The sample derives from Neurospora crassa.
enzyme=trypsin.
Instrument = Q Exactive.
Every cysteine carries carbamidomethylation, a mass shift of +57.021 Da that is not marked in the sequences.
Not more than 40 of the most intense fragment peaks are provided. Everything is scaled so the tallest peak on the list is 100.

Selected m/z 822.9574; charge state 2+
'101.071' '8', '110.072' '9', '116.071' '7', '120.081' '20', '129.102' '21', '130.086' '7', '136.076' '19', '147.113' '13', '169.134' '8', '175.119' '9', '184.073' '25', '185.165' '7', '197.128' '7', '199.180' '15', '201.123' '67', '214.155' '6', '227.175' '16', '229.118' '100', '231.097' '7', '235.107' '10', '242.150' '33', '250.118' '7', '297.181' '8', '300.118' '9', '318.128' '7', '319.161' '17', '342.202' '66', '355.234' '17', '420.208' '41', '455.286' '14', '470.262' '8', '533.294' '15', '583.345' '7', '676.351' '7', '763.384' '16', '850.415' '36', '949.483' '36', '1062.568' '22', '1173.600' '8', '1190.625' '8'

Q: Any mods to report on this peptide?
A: Yes, methylation on E10.

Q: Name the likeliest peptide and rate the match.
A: DIILQIVSSE[+14.0157]ITGDK
Probability correct: 90%
Other candidates: none in contention

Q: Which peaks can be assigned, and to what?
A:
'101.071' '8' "immonium Q", '110.072' '9' "n/a", '116.071' '7' "n/a", '120.081' '20' "n/a", '129.102' '21' "y1-H2O", '130.086' '7' "y1-NH3", '136.076' '19' "n/a", '147.113' '13' "y1", '169.134' '8' "n/a", '175.119' '9' "n/a", '184.073' '25' "n/a", '185.165' '7' "n/a", '197.128' '7' "n/a", '199.180' '15' "int II-CO", '201.123' '67' "a2", '214.155' '6' "int LQ-CO", '227.175' '16' "int II", '229.118' '100' "b2", '231.097' '7' "int SE[+14.0157]", '235.107' '10' "n/a", '242.150' '33' "int LQ", '250.118' '7' "n/a", '297.181' '8' "n/a", '300.118' '9' "int SSE[+14.0157]-H2O", '318.128' '7' "int SSE[+14.0157]", '319.161' '17' "y3", '342.202' '66' "b3", '355.234' '17' "int ILQ", '420.208' '41' "y4", '455.286' '14' "b4", '470.262' '8' "n/a", '533.294' '15' "y5", '583.345' '7' "b5", '676.351' '7' "y6", '763.384' '16' "y7", '850.415' '36' "y8", '949.483' '36' "y9", '1062.568' '22' "y10", '1173.600' '8' "y11-NH3", '1190.625' '8' "y11"

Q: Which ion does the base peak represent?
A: The annotation at m/z 229.118 is b2, which stands for the first 2 residues (DI), charge 1+.